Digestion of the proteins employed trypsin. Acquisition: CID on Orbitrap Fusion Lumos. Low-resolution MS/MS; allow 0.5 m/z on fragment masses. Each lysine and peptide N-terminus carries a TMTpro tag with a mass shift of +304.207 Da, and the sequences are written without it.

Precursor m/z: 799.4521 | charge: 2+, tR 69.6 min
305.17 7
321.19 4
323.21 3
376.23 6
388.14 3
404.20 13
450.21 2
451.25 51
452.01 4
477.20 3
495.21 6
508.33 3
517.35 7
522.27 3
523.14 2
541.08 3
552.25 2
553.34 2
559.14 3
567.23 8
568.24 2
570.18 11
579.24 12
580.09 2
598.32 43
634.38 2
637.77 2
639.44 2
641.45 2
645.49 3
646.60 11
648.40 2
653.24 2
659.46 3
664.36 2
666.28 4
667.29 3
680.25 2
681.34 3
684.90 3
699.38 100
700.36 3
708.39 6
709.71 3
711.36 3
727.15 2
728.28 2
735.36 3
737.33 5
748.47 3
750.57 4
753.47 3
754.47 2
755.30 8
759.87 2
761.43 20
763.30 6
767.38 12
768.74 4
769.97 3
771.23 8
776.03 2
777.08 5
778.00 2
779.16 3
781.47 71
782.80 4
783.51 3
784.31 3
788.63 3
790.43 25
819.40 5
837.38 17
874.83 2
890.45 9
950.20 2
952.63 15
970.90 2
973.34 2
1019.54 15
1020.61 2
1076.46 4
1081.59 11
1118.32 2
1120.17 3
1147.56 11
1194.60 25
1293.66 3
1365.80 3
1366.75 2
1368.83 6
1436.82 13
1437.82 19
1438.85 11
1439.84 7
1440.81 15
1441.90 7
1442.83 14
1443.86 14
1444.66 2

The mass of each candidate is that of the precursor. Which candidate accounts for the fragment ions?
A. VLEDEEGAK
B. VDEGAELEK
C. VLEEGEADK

A fits best.

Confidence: high
Ion assignments:
- y1, 451.25
- prec-H2O^2+, 790.43
- y8, 1194.60
- b4, 761.43
- y5, 837.38
- b6, 1019.54
- y6, 952.63
- b1, 404.20
- y3, 579.24
- b8, 1147.56
- y7, 1081.59
- b3, 646.60
- b5, 890.45
- b2, 517.35
- a1, 376.23
- y4, 708.39
- y5-H2O, 819.40
- b7, 1076.46
- y2, 522.27
- b6 isotope, 1020.61
- y3 isotope, 580.09